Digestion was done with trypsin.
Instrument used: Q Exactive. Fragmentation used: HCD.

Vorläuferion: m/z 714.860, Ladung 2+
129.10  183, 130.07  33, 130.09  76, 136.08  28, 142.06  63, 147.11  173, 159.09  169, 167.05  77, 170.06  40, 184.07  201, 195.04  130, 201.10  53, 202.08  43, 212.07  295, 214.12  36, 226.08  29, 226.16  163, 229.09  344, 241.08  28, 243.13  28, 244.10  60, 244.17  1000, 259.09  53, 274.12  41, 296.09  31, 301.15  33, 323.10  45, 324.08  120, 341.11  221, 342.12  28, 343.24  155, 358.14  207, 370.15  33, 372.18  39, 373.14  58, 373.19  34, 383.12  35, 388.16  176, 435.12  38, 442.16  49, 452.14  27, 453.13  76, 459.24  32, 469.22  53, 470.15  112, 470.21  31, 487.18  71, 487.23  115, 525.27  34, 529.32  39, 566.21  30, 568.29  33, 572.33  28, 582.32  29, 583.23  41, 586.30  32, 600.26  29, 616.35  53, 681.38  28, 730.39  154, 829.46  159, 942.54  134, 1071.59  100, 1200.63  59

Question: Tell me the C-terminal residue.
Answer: Lysine, K.

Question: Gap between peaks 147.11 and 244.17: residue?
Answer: The residue mass of proline (P) is 97.05, which matches the gap of 97.06.

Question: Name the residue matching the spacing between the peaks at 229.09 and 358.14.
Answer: Difference 129.05, in line with glutamate (E) (residue mass 129.04).

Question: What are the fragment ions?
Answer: 147.11 = y(1) +K | 244.17 = y(2) +P | 343.24 = y(3) +V | 529.32 = y(4) +W | 616.35 = y(5) +S | 730.39 = y(6) +N | 829.46 = y(7) +V | 942.54 = y(8) +L | 1071.59 = y(9) +E | 1200.63 = y(10) +E | 229.09 = b(2) +NN | 358.14 = b(3) +E | 487.18 = b(4) +E | 600.26 = b(5) +L | 129.10 = y(1)-18 | 130.09 = y(1)-17 | 226.16 = y(2)-18 | 212.07 = b(2)-17 | 341.11 = b(3)-17 | 470.15 = b(4)-17 | 201.10 = a(2) | 184.07 = internal NS-18 | 202.08 = internal NS | 214.12 = internal VN | 226.08 = internal NE-18 | 241.08 = internal EE-18 | 243.13 = internal EL | 244.10 = internal NE | 259.09 = internal EE | 274.12 = internal SW | 301.15 = internal VNS | 372.18 = internal EEL | 373.14 = internal NEE | 373.19 = internal SWV | 388.16 = internal NSW | 487.23 = internal VNSW | 159.09 = imm W

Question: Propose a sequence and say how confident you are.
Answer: NNEELVNSWVPK (high, 99%)

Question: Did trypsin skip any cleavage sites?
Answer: No.

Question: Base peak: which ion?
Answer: m/z 244.17 is assigned as y(2), that is, the last 2 residues (PK), charge 1+.

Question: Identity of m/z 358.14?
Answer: At m/z 358.14: b(3), corresponding to the first 3 residues (NNE), charge 1+.